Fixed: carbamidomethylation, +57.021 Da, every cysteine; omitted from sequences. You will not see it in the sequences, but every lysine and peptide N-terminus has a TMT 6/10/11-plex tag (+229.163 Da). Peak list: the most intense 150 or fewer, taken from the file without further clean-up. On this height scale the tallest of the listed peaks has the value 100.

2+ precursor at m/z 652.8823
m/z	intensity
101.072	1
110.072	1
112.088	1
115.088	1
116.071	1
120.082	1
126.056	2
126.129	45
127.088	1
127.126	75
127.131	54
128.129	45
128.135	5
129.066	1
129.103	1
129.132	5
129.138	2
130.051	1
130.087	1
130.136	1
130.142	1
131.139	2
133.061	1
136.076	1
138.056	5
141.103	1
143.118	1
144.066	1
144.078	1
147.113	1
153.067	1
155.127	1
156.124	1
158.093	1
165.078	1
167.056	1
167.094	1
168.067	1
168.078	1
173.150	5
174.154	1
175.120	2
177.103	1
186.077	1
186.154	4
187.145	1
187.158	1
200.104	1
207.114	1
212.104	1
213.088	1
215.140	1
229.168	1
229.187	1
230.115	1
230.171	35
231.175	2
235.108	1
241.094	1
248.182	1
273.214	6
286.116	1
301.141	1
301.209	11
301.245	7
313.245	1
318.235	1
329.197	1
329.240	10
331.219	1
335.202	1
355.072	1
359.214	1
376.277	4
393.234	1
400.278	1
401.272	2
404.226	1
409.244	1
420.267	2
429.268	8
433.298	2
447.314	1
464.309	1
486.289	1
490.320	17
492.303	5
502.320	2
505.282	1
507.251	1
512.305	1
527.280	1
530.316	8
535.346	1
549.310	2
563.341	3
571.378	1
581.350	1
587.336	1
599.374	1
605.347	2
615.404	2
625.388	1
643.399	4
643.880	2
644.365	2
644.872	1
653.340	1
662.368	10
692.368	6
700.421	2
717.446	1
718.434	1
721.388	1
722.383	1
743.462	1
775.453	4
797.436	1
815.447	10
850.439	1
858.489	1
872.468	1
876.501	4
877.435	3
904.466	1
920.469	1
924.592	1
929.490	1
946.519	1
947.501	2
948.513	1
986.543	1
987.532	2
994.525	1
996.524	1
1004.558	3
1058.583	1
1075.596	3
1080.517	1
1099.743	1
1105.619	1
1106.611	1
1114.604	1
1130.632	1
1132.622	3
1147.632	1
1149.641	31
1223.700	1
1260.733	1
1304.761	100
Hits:
- AQTIGDGGK - 99%
PTMs: only the fixed ones
Error: -0.1 ppm
Matched intensity: 77%
Bond coverage: 8 of 8
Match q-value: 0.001
Protein's organism: Cupriavidus necator
Precursor neutral mass: 1303.750 Da
Stretches of unproven order: none
Fragment matches: 376.277 = y1+ +K, 433.298 = y2+ +G, 490.320 = y3+ +G, 605.347 = y4+ +D, 662.368 = y5+ +G, 775.453 = y6+ +I, 876.501 = y7+ +T, 1004.558 = y8+ +Q, 301.209 = b1+ +A, 429.268 = b2+ +Q, 530.316 = b3+ +T, 643.399 = b4+ +I, 700.421 = b5+ +G, 815.447 = b6+ +D, 872.468 = b7+ +G, 929.490 = b8+ +G, 587.336 = y4-H2O+, 858.489 = y7-H2O+, 986.543 = y8-H2O+, 987.532 = y8-NH3+, 512.305 = b3-H2O+, 625.388 = b4-H2O+, 797.436 = b6-H2O+, 273.214 = a1+, 401.272 = a2+, 502.320 = a3+, 615.404 = a4+, 643.880 = precursor-H2O++, 644.365 = precursor-NH3++, 1304.761 = precursor+, 101.072 = imm Q, 230.171 = intact tag, 126.129 = reporter ion, 127.126 = reporter ion, 127.131 = reporter ion, 128.129 = reporter ion, 128.135 = reporter ion, 129.132 = reporter ion, 129.138 = reporter ion, 130.136 = reporter ion, 130.142 = reporter ion, 131.139 = reporter ion, 231.175 = intact tag iso1, 644.872 = precursor-NH3++ iso1

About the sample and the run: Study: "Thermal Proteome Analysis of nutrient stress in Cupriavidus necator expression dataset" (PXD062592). Organism: Cupriavidus necator H16. Digestion protease: trypsin. Acquisition was done on Q Exactive. Processing: isotope clusters collapsed and converted to charge 1; other peaks left as measured.